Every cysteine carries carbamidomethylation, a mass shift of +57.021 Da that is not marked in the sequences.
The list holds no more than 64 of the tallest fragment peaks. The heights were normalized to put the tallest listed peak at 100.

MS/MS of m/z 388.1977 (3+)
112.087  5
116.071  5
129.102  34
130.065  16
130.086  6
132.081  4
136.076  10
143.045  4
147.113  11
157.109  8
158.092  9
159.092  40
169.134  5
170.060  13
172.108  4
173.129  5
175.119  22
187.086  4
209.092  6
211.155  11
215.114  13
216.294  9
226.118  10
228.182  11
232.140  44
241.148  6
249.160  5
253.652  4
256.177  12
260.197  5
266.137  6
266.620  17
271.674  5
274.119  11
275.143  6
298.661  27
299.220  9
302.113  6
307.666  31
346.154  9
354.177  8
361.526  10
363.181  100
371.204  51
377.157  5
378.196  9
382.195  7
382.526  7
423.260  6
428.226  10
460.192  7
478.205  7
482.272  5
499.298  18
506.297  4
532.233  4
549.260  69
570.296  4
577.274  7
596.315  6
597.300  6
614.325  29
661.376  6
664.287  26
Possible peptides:
#1 RVDKDWMGR (prob. 99%)
Mods: none
Formula: C49H79N17O14S
Share of listed intensity explained: 69%
Bond coverage: 7 of 8
Measured neutral mass: 1161.571 Da
Annotation:
112.087  5 [immonium R-NH3]
116.071  5 [none]
129.102  34 [none]
130.065  16 [none]
130.086  6 [none]
132.081  4 [none]
136.076  10 [none]
143.045  4 [none]
147.113  11 [none]
157.109  8 [y1-H2O]
158.092  9 [y1-NH3]
159.092  40 [immonium W]
169.134  5 [none]
170.060  13 [none]
172.108  4 [none]
173.129  5 [none]
175.119  22 [y1]
187.086  4 [none]
209.092  6 [none]
211.155  11 [none]
215.114  13 [y2-NH3]
216.294  9 [none]
226.118  10 [none]
228.182  11 [a2]
232.140  44 [y2]
241.148  6 [b4-H2O++]
249.160  5 [none]
253.652  4 [none]
256.177  12 [b2]
260.197  5 [none]
266.137  6 [none]
266.620  17 [y4-NH3++]
271.674  5 [none]
274.119  11 [int(DW-CO)]
275.143  6 [none]
298.661  27 [b5-H2O++]
299.220  9 [none]
302.113  6 [int(DW)]
307.666  31 [b5++]
346.154  9 [y3-NH3]
354.177  8 [b3-NH3]
361.526  10 [none]
363.181  100 [y3]
371.204  51 [b3]
377.157  5 [none]
378.196  9 [none]
382.195  7 [prec-H2O+++]
382.526  7 [prec-NH3+++]
423.260  6 [none]
428.226  10 [none]
460.192  7 [none]
478.205  7 [none]
482.272  5 [b4-NH3]
499.298  18 [b4]
506.297  4 [none]
532.233  4 [y4-NH3]
549.260  69 [y4]
570.296  4 [none]
577.274  7 [none]
596.315  6 [b5-H2O]
597.300  6 [b5-NH3]
614.325  29 [b5]
661.376  6 [none]
664.287  26 [y5]

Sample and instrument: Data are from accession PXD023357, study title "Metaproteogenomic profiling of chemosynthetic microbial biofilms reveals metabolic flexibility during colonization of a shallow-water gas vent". The sample: organism: microbial mat metagenome (Epsilon- and Gammaproteobacteria); material: filamentous microbial biofilm; setting: shallow-water marine gas vent, about 3 m depth; extract: total protein, Laemmli buffer and urea, in-gel trypsin digest; method: label-free nanoLC-MS/MS, C18, Q Exactive HF, data-dependent acquisition. Cleaved with trypsin.